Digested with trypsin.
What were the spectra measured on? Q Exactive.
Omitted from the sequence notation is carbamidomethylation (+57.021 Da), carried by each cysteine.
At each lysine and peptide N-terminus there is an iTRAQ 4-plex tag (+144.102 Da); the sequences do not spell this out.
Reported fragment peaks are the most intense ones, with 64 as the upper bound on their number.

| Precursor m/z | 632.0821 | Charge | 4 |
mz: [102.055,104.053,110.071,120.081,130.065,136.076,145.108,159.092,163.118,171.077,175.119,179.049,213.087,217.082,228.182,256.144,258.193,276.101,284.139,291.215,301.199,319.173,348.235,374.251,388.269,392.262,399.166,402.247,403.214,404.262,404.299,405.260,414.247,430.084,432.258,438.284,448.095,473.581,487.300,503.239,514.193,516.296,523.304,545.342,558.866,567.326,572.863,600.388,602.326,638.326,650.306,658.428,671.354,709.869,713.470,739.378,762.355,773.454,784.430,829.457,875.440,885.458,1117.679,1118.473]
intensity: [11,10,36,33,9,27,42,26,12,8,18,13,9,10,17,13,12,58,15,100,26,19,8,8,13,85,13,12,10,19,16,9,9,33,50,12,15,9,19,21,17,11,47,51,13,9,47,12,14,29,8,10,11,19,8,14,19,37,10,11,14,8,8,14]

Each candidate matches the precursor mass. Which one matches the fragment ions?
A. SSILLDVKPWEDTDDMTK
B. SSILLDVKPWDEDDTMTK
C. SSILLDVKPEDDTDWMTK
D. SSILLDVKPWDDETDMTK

(D)
Looking at matched b and y ions, we get 10 for A, 10 for B, 9 for C and 12 for D.

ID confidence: firm, 99%
Labelled peaks: 291.22 is y1 | 392.26 is y2 | 523.30 is y3 | 638.33 is y4 | 739.38 is y5 | 319.17 is b2 | 432.26 is b3 | 545.34 is b4 | 658.43 is b5 | 773.45 is b6 | 572.86 is b8++ | 829.46 is b12++ | 374.25 is y2-H2O | 414.25 is b3-H2O | 885.46 is b13-NH3++ | 404.26 is a3 | 217.08 is internal TD | 256.14 is internal PW-CO | 284.14 is internal PW | 399.17 is internal PWD | 487.30 is internal DVK | 514.19 is internal PWDD | 600.39 is internal LDVK | 102.06 is Imm-E | 104.05 is Imm-M | 159.09 is Imm-W | 145.11 is whole tag